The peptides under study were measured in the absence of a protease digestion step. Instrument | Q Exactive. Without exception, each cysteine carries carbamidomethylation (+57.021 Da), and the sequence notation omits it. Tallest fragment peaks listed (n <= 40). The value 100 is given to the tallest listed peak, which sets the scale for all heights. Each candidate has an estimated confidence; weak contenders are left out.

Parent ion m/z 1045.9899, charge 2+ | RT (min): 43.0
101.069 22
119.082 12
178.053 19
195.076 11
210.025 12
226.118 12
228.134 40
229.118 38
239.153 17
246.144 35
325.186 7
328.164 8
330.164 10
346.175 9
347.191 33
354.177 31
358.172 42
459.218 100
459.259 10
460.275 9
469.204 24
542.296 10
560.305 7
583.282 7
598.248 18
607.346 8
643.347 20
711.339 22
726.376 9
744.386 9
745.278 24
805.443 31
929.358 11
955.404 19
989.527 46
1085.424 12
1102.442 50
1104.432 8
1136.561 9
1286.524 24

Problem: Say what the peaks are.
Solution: imm Q = 101.069, internal QP = 226.118, y2-H2O+ = 228.134, y2-NH3+ = 229.118, y2+ = 246.144, internal PTF-H2O = 328.164, y3-NH3+ = 330.164, internal PTF = 346.175, y3+ = 347.191, internal QQP = 354.177, b3+ = 358.172, internal PTFL = 459.259, y4+ = 460.275, internal PQQD = 469.204, internal PTFLT = 560.305, b5+ = 583.282, internal PQQDE = 598.248, y5+ = 607.346, internal PSPTFL = 643.347, b6+ = 711.339, internal PQQDEM[+15.9949] = 745.278, y7+ = 805.443, b8+ = 955.404, y9+ = 989.527, b9-NH3+ = 1085.424, b9+ = 1102.442, y10+ = 1136.561, b11+ = 1286.524

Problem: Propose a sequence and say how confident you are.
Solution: TQQPQQDEM[+15.9949]PSPTFLTQV, 0.99

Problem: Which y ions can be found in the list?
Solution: y2, y3, y4, y5, y7, y9 and y10.

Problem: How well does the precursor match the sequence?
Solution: By calculation the m/z is 1045.9886, which means an error of +1.2 ppm.

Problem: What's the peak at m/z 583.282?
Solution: It is b5+ at m/z 583.282: the first 5 residues (TQQPQ), charge 1+.

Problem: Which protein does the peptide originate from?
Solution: Apolipoprotein C-II (APOC2, P02655), residues 23 to 40.